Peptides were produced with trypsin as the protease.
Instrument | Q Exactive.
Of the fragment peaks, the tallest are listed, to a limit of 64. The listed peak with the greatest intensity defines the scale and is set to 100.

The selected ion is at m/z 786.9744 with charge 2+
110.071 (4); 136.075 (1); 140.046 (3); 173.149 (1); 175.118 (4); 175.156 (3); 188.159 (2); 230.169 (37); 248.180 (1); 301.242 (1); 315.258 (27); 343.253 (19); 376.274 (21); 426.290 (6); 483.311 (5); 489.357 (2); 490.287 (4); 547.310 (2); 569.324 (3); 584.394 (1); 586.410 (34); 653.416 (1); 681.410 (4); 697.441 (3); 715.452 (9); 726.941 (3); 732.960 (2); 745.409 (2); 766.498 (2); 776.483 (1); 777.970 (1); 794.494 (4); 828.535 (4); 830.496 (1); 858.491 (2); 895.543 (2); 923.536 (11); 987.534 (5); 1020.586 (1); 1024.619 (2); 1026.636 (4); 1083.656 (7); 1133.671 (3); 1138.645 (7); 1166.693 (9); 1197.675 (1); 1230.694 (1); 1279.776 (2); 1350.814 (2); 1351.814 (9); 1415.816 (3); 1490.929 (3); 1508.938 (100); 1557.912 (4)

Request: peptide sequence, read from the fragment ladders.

The neutral mass is 1571.934 Da for the 2+ precursor at m/z 786.9744.

Here is the y series, read from the C-terminus and starting from water plus a proton (19.018):
y1 376.274: +357.256 = K(+229.16)
y2 489.357: +113.083 = L/I
y3 586.410: +97.053 = P
y4 715.452: +129.042 = E
y5 828.535: +113.083 = L/I
y7 1026.636: +198.101 = a gap, perhaps P + T
y8 1083.656: +57.020 = G
y9 1230.694: +147.038 = M(+15.99)
Last y ion to whole peptide (MH+): 342.25 = L/I with the terminal +229.16

The b-ion series, read from the N-terminus, with a start of 1.007 (one proton):
b1 343.253: +342.246 = L/I with the terminal +229.16
b2 490.287: +147.034 = M(+15.99)
b3 547.310: +57.023 = G
b5 745.409: +198.099 = a gap, perhaps P + T
b6 858.491: +113.082 = L/I
b7 987.534: +129.043 = E
b9 1197.675: +210.141 = a gap, perhaps L/I + P
From the final b ion to the full peptide (MH+, water subtracted): 357.26 = K(+229.16)

Combined: (+229.16)-LM(+15.99)G<198.099>LEPLK(+229.16). These steps give only the mass of each gap. I and L are not distinguished.

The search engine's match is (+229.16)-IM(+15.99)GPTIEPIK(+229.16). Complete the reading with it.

198.099 Da is PT, whose residues add up to 198.100.
The peptide's calculated mass is 1571.936 Da.

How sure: 99%
Peak annotations:
| m/z | ion |
|---|---|
| 230.169 | tag ion |
| 586.410 | y3 |
| 315.258 | a1 |
| 376.274 | y1 |
| 343.253 | b1 |
| 923.536 | b7-CH4SO |
| 1166.693 | y9-CH4SO |
| 715.452 | y4 |
| 1083.656 | y8 |
| 426.290 | b2-CH4SO |
| 987.534 | b7 |
| 483.311 | b3-CH4SO |
| 794.494 | b6-CH4SO |
| 1026.636 | y7 |
| 490.287 | b2 |
| 681.410 | b5-CH4SO |
| 828.535 | y5 |
| 697.441 | y4-H2O |
| 1133.671 | b9-CH4SO |
| 858.491 | b6 |
| 547.310 | b3 |
| 745.409 | b5 |
| 489.357 | y2 |
| 1230.694 | y9 |
| 777.970 | parent-H2O 2+ |
| 1020.586 | b8-CH4SO |
| 1197.675 | b9 |
| 830.496 | a6 |